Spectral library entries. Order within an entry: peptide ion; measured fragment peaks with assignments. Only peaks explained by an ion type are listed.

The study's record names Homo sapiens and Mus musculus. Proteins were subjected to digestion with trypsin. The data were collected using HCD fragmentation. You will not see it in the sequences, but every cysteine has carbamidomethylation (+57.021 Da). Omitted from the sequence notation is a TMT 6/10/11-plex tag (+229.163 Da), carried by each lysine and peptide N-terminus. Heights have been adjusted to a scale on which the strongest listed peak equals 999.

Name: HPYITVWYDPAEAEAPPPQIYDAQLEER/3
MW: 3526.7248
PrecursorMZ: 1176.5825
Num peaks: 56
136.075 91 imm(Y)
141.101 175 int. PA-CO
159.091 277 imm(W)
169.096 331 int. PA
175.118 244 y1
195.112 150 int. PP
201.086 146 int. AE
226.118 345 int. PQ
230.170 499 cleaved tag
261.123 87 int. PY
284.122 165 int. DPA
298.139 439 int. PAE
304.161 214 y2
323.170 141 int. PPQ
339.234 174 a1
367.228 999 b1
369.176 246 int. PAEA
370.715 78 b4++
374.206 102 int. PYI
412.235 382 b5-H2O++
413.167 118 int. DPAE
421.240 190 b5++
436.255 129 int. PPQI
461.769 203 b6-H2O++
465.177 139 int. WYD
470.775 97 b6++
475.256 97 int. PYIT
498.219 90 int. PAEAE
546.286 107 y4
563.816 176 b7++
627.343 283 b3
645.345 88 b8++
674.341 77 y5
681.338 158 y11++
702.858 196 b9++
712.431 155 a4
729.863 637 y12++
740.427 382 b4
745.382 917 y6
778.390 126 y13++
823.463 241 b5-H2O
841.473 367 b5
860.409 196 y7
912.551 88 a6
922.526 180 b6-H2O
940.539 577 b6
1023.470 364 y8
1126.623 255 b7
1136.554 337 y9
1264.611 89 y10
1289.681 147 b8
1361.662 479 y11
1404.708 588 b9
1458.713 374 y12
1538.755 102 y13-NH3
1555.766 942 y13
Conf.: high

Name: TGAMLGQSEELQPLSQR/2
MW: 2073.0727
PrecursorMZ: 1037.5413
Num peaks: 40
158.092 60 y1-NH3
175.118 344 y1
211.143 72 int. PL
216.096 98 int. QS
230.169 999 cleaved tag
286.150 92 y2-NH3
303.179 78 y2
303.223 136 a1
331.217 262 b1
373.184 156 y3-NH3
388.239 274 b2
390.209 105 y3
431.280 299 a3
459.275 641 b3
583.320 300 y5-NH3
590.316 821 b4
600.346 520 y5
675.406 109 a5
703.399 415 b5
711.379 60 y6-NH3
728.398 84 y6
760.419 202 b6
841.485 155 y7
860.482 77 a7
888.474 206 b7
970.525 224 y8
975.499 80 b8
1028.534 118 precursor-H2O++
1104.543 132 b9
1186.606 181 y10
1233.597 336 b10
1314.667 73 y11
1318.684 68 a11
1346.685 148 b11
1371.683 462 y12
1474.728 201 b12
1484.753 332 y13
1615.793 167 y14
1686.859 67 y15
1743.873 209 y16
Conf.: high

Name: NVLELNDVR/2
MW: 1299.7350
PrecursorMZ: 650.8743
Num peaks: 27
112.087 17 imm(R-NH3)
158.092 60 y1-NH3
175.119 382 y1
230.078 31 int. ND
230.170 263 cleaved tag
257.161 53 y2-NH3
274.187 999 y2
316.218 37 a1
343.161 32 int. LND
344.213 178 b1
372.187 15 y3-NH3
415.287 78 a2
443.281 179 b2
486.231 15 y4-NH3
556.367 111 b3
616.340 56 y5
641.864 15 precursor-H2O++
642.356 44 precursor-NH3++
657.415 30 a4
685.408 225 b4
745.384 38 y6
798.492 62 b5
858.466 58 y7
912.537 36 b6
957.534 38 y8
1010.535 36 b7-NH3
1027.559 310 b7
Conf.: high